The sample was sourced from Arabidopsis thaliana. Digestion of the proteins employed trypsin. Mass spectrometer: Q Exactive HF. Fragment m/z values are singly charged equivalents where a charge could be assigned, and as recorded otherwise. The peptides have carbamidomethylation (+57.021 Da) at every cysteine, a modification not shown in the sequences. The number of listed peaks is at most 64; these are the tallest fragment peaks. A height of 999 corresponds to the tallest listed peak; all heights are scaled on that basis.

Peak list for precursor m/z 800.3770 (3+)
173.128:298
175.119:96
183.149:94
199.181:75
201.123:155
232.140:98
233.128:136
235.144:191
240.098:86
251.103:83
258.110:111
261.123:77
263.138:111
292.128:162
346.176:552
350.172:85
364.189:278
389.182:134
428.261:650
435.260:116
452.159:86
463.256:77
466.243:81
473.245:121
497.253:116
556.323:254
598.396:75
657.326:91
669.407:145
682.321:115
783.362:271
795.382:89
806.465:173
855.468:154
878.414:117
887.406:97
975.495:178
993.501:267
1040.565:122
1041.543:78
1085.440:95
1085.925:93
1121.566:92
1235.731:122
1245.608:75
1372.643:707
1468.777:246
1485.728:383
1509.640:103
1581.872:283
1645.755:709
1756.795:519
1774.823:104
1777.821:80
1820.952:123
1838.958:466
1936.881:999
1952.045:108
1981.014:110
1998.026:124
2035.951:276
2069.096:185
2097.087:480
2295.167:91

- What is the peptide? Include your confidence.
  LSYVYQCIGCDSFHLQPVGR
Conf.: 99%

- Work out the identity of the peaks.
  - 173.128: a2
- 175.119: y1
- 201.123: b2
- 232.140: y2
- 235.144: int(YV-CO)
- 251.103: int(SY)
- 263.138: int(YV)
- 292.128: int(YQ)
- 346.176: b3-H2O
- 350.172: int(SYV)
- 364.189: b3
- 428.261: y4
- 435.260: a4
- 452.159: int(YQC)
- 463.256: b4
- 556.323: y5
- 669.407: y6
- 806.465: y7
- 878.414: y15-H2O 2+
- 887.406: y15 2+
- 1040.565: y9
- 1372.643: y12
- 1485.728: y13
- 1645.755: y14
- 1756.795: y15-NH3
- 1936.881: y16
- 2035.951: y17

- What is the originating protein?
  tRNA (guanine(26)-N(2))-dimethyltransferase 2 (At3g02320, Q9SRU7), residues 309 to 328; number of other genes with the same peptide: 2.